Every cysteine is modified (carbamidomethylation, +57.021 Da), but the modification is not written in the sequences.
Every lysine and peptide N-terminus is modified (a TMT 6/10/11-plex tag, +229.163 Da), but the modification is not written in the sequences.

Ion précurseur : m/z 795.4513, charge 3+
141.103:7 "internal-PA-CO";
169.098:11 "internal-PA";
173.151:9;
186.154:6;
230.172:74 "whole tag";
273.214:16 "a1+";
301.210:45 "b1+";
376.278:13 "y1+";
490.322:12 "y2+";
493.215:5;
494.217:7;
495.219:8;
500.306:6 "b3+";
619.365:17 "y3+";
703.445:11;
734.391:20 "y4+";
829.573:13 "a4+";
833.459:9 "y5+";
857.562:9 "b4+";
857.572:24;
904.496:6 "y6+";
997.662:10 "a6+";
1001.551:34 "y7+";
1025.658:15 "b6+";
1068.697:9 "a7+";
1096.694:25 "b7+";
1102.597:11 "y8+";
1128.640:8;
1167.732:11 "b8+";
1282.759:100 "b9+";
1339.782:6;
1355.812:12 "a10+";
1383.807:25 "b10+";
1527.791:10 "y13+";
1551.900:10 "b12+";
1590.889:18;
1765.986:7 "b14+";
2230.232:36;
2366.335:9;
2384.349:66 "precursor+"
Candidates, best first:
  AQAKPAAADTPAVDENK [99%]
Modified residues: only the fixed ones
Precursor error: +0.2 ppm
Matched intensity: 80%
Backbone bonds with an ion: 14 of 16
Precursor neutral mass: 2383.332 Da

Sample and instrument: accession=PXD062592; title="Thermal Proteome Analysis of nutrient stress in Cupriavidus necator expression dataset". The sample analysed here came from Cupriavidus necator H16. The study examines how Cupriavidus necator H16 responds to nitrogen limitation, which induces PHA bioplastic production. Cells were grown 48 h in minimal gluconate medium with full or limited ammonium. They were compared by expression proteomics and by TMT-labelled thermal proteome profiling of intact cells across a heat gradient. The sample: strain: H16; material: cells. Protein digestion was performed with trypsin. Mass spectrometer: Q Exactive. Fragments with a clear isotope pattern were recalculated as singly charged ions.